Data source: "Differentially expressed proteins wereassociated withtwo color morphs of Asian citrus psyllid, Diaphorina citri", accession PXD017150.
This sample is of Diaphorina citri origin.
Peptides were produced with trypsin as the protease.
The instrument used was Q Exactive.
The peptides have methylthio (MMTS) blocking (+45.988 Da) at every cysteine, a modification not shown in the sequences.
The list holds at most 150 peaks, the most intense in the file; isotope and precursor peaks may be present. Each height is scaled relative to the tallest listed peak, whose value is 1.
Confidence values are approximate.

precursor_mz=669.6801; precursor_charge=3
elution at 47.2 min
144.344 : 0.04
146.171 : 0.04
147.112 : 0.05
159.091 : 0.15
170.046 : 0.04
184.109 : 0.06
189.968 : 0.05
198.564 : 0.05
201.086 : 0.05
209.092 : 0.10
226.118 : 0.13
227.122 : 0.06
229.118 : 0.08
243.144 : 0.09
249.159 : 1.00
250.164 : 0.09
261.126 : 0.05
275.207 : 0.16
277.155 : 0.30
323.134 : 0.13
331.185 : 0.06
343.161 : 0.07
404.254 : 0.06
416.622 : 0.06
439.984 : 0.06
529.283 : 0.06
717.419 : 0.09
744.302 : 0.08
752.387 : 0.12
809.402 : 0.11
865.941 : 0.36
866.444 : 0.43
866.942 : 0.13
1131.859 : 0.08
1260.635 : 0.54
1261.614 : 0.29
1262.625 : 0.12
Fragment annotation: 147.112 y1+, 275.207 y2+, 404.254 y3+, 717.419 y6+, 1260.635 y10+, 809.402 y13++, 865.941 y14++, 277.155 b2+, 249.159 a2+, 201.086 internal AE, 229.118 internal ID, 243.144 internal NK, 343.161 internal IDN, 744.302 internal PEMWAE, 159.091 immonium W, 250.164 a2+ iso1, 866.444 y14++ iso1, 866.942 y14++ iso2
Ranking:
1) YLIDNKPEMWAELEKK	0.90
Modified residues: none; Elemental formula: C92H143N21O27S; Protein match: Chemosensory protein 4 (CSP4, A0A7T3R153); Organism: Diaphorina citri; Residues whose order the peaks leave open: Y1-L2, D4-K6, P7-W10, A11-L13